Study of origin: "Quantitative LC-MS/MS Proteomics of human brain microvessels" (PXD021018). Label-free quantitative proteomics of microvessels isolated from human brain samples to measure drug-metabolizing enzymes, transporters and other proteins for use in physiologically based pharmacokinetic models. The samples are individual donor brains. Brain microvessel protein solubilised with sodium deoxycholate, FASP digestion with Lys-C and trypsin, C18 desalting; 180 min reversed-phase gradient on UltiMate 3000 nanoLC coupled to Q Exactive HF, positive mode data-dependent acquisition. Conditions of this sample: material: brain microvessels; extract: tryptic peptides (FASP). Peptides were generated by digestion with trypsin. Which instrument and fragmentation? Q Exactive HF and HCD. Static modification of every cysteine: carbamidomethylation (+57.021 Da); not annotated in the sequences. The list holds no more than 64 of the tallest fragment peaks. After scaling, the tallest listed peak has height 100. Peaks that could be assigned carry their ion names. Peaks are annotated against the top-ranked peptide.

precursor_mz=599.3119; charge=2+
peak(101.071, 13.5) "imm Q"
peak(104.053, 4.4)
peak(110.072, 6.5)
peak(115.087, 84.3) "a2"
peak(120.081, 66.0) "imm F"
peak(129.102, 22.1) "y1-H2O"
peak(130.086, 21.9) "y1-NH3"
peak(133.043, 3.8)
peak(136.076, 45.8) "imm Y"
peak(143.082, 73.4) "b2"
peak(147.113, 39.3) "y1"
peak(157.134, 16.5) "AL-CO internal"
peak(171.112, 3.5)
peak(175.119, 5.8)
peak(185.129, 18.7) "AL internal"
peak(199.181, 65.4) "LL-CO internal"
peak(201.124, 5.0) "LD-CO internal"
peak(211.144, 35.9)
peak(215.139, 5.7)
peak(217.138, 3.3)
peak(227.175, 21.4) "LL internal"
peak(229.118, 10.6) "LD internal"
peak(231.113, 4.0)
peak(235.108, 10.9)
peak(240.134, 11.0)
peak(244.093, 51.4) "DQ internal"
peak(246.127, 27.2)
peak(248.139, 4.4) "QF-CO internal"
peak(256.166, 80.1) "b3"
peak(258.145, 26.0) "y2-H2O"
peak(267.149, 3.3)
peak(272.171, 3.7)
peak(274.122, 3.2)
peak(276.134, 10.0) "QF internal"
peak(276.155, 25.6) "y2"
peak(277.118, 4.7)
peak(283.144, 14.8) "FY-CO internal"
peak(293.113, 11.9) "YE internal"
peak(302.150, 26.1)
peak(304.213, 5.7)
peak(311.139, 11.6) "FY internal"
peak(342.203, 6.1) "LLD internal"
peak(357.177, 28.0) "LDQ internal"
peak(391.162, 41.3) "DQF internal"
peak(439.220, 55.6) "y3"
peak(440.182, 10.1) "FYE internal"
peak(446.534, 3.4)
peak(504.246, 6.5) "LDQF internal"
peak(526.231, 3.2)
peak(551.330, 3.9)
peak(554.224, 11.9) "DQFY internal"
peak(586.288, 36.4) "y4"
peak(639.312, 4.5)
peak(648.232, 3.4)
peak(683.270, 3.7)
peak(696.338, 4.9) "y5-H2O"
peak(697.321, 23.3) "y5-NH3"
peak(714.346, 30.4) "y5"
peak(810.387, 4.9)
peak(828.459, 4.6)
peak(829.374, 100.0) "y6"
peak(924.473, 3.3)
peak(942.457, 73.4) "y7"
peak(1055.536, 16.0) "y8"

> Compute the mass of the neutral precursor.
1196.609 Da, which is the difference m/z − 1.00728 multiplied by 2.

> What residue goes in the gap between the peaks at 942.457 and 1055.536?
The gap is 113.079, which matches leucine or isoleucine (L/I), residue mass 113.084.

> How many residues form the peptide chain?
The peptide is 10 residues long.

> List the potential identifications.
AALLDQFYEK
P(correct): 0.99
Alternatives: none

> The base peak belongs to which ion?
m/z 829.374 corresponds to y6, i.e. the last 6 residues (DQFYEK), charge 1+.

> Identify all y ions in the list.
y1, y2, y3, y4, y5, y6, y7 and y8.